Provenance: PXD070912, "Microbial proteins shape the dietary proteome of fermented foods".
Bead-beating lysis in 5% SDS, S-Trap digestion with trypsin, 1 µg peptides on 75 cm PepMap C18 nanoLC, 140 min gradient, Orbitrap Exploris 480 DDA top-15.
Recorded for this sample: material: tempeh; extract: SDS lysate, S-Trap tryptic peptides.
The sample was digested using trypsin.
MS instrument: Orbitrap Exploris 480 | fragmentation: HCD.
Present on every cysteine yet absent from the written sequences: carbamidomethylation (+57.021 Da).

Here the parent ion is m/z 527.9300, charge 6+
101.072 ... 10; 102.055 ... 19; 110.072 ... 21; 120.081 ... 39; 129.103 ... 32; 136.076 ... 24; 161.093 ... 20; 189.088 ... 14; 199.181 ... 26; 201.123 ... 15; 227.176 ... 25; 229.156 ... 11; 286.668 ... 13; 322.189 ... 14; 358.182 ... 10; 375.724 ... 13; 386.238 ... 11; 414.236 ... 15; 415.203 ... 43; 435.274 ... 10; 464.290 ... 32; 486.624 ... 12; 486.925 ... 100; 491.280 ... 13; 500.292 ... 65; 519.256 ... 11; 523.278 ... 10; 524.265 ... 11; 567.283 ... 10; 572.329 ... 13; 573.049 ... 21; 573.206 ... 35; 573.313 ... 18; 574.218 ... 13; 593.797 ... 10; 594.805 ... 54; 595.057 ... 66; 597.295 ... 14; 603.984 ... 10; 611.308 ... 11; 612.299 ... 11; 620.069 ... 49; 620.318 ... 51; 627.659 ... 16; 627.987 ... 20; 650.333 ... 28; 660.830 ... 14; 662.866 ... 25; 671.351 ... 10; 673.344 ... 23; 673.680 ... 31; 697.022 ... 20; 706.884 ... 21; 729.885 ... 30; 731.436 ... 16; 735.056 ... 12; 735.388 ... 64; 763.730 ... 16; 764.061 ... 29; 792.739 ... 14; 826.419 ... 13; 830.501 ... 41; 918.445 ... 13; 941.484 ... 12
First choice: VGDADDITSSLAHAHVDWRETDKAHIFR (90%)
Chemical formula: C137H208N42O45; Monoisotopic mass: 3161.5279 Da; Explained intensity: 34%; Measured neutral mass: 3161.536 Da
Fragment annotation:
- 102.06: immonium E
- 110.07: immonium H
- 120.08: immonium F
- 129.10: a2
- 286.67: y4²⁺
- 322.19: y2
- 386.24: y6²⁺
- 435.27: y3
- 486.93: y11³⁺
- 572.33: y4
- 573.21: b6
- 603.98: y14³⁺
- 627.66: y15³⁺
- 673.34: y16³⁺
- 673.68: y16³⁺+i
- 697.02: y17³⁺
- 729.89: y11²⁺
- 763.73: y19³⁺
- 764.06: y19³⁺+i
- 792.74: y20³⁺
- 826.42: y21³⁺